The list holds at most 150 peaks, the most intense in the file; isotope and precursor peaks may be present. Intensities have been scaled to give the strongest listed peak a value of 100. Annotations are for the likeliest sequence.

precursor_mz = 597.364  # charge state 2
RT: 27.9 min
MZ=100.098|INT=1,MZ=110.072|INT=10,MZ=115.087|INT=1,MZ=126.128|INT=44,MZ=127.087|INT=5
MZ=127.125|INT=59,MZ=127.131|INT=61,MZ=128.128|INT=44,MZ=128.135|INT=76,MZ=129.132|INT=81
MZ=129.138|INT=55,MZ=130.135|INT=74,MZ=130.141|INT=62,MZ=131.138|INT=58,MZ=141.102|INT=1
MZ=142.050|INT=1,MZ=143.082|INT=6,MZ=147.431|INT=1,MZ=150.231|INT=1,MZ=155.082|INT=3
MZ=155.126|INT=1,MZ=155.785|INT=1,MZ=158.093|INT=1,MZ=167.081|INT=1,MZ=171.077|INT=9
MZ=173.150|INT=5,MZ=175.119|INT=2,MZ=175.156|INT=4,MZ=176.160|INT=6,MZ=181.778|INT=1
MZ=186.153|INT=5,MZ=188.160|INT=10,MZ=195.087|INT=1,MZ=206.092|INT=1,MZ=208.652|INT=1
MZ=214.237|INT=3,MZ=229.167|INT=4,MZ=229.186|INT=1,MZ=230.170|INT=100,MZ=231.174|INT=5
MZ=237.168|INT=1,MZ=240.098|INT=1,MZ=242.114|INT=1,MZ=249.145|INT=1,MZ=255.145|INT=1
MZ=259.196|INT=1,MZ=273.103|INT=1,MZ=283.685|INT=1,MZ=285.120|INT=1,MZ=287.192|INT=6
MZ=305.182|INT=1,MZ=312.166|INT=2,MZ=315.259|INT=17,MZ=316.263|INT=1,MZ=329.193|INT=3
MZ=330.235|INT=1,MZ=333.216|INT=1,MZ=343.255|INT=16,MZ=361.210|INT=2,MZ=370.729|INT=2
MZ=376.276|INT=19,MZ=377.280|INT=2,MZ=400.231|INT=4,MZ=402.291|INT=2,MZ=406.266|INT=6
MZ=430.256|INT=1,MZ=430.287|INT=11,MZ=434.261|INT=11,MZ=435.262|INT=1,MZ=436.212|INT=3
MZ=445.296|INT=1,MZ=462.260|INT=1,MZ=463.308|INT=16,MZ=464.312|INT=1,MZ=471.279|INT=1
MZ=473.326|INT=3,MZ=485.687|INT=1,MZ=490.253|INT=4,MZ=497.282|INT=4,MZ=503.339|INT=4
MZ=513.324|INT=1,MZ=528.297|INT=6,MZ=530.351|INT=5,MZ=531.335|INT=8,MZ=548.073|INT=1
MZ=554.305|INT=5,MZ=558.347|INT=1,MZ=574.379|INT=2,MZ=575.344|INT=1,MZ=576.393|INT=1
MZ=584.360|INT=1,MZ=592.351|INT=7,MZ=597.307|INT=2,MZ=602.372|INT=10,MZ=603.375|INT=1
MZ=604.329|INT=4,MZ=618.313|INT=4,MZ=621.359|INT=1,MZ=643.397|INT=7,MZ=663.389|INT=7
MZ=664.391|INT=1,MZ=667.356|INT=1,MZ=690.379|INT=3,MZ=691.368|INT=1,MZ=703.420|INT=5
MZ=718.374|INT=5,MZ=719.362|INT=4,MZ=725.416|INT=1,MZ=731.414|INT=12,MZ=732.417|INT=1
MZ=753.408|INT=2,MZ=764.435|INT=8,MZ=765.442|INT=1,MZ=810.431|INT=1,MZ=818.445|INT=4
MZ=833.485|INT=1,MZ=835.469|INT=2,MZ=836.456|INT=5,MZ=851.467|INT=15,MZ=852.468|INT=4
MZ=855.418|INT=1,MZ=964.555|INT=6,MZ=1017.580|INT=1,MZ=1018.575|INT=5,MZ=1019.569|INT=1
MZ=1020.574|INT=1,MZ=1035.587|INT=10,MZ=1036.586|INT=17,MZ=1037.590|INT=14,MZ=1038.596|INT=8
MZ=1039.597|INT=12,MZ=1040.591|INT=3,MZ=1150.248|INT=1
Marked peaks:
- 126.128: tag reporter
- 127.125: tag reporter
- 127.131: tag reporter
- 128.128: tag reporter
- 128.135: tag reporter
- 129.132: tag reporter
- 129.138: tag reporter
- 130.135: tag reporter
- 130.141: tag reporter
- 131.138: tag reporter
- 230.170: tag ion
- 231.174: tag ion M+1
- 315.259: a1
- 316.263: a1 M+1
- 343.255: b1
- 376.276: y1
- 377.280: y1 M+1
- 402.291: a2
- 430.287: b2
- 445.296: y2-H2O
- 463.308: y2
- 464.312: y2 M+1
- 503.339: a3
- 513.324: b3-H2O
- 531.335: b3
- 574.379: a4
- 584.360: b4-H2O
- 592.351: y3
- 602.372: b4
- 603.375: b4 M+1
- 663.389: y4
- 664.391: y4 M+1
- 703.420: a5
- 731.414: b5
- 732.417: b5 M+1
- 764.435: y5
- 765.442: y5 M+1
- 818.445: b6
- 851.467: y6
- 852.468: y6 M+1
First choice: [+229.1629]-LSTAESK[+229.1629], very strong
Modifications: a TMT 6/10/11-plex tag on the N-terminus and a TMT 6/10/11-plex tag on K7 | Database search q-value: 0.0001 | Protein match: Angiopoietin-related protein 7 (Angptl7, Q8R1Q3) | Position in protein: 86-92 | Observed mass: 1192.713 Da | Residues whose order the peaks leave open: none

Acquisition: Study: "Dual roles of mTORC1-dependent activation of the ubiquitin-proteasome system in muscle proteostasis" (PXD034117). This one is from Mus musculus. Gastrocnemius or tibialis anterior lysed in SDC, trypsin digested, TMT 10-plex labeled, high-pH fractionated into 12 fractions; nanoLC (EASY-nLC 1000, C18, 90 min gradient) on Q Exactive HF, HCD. The sample: material: skeletal muscle. The peptides come from proteins digested with trypsin. The experiment used Q Exactive HF as its mass spectrometer.